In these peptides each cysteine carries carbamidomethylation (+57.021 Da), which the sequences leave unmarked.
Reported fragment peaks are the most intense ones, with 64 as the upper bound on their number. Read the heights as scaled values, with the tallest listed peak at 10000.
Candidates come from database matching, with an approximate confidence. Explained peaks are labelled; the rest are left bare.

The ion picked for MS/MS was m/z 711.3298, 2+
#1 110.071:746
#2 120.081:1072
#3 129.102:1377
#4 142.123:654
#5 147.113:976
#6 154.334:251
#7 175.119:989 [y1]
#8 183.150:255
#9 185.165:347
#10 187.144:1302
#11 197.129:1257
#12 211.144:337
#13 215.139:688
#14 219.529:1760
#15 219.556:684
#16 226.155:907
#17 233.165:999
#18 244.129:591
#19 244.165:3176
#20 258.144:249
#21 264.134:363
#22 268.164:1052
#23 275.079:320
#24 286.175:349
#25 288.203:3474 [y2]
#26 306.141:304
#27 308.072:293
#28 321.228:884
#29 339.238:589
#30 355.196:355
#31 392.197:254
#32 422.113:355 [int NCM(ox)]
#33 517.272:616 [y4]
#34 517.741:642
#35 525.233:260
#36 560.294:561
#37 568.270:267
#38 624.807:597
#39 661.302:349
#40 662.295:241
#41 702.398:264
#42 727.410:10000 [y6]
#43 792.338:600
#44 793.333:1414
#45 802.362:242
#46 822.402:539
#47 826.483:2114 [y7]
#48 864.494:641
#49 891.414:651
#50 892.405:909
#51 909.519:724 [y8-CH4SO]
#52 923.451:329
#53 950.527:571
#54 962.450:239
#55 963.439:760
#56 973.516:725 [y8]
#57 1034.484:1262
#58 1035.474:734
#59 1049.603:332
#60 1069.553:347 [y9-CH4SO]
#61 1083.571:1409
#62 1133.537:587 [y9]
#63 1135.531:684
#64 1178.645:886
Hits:
  SSNCM(ox)VPINDIR (very strong)
Chemical formula: C56H96N18O21S2; Error: +0.8 ppm; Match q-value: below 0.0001; Protein: Protein hu-li tai shao (hts, Q02645); Position in protein: 94-105; Organism: Drosophila melanogaster; Residues the ladder does not order: S1-N3, P7-I8, N9-D10
Likely interfering peptide: KPLPDNVSVVEPK [z=2] - y1 147.113, b2 226.155, y2 244.165, b3 339.238, b9 950.527, b10 1049.603, y10 1083.571, b11 1178.645

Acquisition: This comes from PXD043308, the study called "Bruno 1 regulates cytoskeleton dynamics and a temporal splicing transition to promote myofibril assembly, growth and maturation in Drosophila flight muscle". The sample was sourced from Drosophila melanogaster. The peptides come from proteins digested with trypsin. The instrument in this experiment was Q Exactive HF; ions were fragmented by HCD.